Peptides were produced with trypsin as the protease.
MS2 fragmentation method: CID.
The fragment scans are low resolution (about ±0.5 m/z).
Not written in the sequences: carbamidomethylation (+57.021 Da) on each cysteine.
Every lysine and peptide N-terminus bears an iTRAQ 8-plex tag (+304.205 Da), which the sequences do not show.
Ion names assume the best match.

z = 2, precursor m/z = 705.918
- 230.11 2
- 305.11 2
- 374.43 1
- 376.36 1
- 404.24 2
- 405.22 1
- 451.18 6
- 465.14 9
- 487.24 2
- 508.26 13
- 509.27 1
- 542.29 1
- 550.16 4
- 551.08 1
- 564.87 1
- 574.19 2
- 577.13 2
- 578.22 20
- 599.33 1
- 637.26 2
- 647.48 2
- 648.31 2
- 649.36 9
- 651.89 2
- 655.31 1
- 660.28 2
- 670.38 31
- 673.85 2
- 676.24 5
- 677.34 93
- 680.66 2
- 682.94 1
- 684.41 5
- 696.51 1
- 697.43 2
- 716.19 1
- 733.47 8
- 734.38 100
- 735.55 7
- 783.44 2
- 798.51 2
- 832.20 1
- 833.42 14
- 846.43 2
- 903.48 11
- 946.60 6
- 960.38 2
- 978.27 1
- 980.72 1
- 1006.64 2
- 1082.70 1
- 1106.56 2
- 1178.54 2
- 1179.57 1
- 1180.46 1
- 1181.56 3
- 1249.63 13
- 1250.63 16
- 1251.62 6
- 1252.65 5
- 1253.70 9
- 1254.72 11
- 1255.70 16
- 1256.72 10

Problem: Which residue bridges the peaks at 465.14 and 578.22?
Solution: Measured gap 113.08 versus residue mass 113.08: a match to leucine or isoleucine (L/I).

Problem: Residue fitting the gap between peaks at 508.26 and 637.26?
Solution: Gap 129.00: glutamate (E), residue mass 129.04.

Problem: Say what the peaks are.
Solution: y1 451.18 | y2 508.26 | y3 637.26 | y4 734.38 | y5 833.42 | y6 946.60 | b1 465.14 | b2 578.22 | b3 677.34 | b5 903.48 | a2 550.16 | a3 649.36 | y2 M+1 509.27 | y4 M+1 735.55

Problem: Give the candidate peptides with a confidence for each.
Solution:
  CLVPEGK (0.99)

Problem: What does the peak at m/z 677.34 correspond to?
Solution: m/z 677.34, ion b3, the first 3 residues (CLV), charge 1+.